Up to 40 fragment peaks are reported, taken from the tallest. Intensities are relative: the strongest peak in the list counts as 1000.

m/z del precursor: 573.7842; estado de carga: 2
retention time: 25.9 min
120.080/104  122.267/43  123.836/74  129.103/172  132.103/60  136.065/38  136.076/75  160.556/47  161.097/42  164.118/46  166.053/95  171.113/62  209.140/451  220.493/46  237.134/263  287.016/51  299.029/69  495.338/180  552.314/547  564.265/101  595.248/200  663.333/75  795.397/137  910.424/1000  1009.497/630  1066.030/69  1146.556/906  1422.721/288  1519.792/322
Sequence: HVDQDLRTY [0.99]
Modifications: none
Formula: C49H75N15O17
Share of listed intensity explained: 68%
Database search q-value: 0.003
Source protein: Cyclin-dependent kinase 4 (CDK4, P11802)
Residues: 95-103
Order taken from the database: Q4-D5, L6-Y9
Ion assignments:
120.080/104 [?]  122.267/43 [?]  123.836/74 [?]  129.103/172 [?]  132.103/60 [?]  136.065/38 [?]  136.076/75 [imm(Y)]  160.556/47 [?]  161.097/42 [?]  164.118/46 [?]  166.053/95 [?]  171.113/62 [?]  209.140/451 [a2]  220.493/46 [?]  237.134/263 [b2]  287.016/51 [?]  299.029/69 [?]  495.338/180 [?]  552.314/547 [y4]  564.265/101 [?]  595.248/200 [b5]  663.333/75 [?]  795.397/137 [y6]  910.424/1000 [y7]  1009.497/630 [y8]  1066.030/69 [?]  1146.556/906 [precursor]  1422.721/288 [?]  1519.792/322 [?]

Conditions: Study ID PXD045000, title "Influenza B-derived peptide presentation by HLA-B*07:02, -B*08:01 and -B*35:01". The sample is from Homo sapiens. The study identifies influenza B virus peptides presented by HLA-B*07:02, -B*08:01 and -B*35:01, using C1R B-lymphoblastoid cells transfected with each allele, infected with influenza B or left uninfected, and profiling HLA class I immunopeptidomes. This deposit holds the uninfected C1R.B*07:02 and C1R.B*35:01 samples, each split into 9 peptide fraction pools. Sample conditions: strain: C1R.B*35:01; material: B-lymphoblastoid cells; genotype: transfected with HLA-B*35:01; treatment: uninfected; extract: HLA class I peptides immunopurified with W6/32 antibody; fraction: pool 9. The workflow contained no protease digestion step. The instrument used was Q Exactive.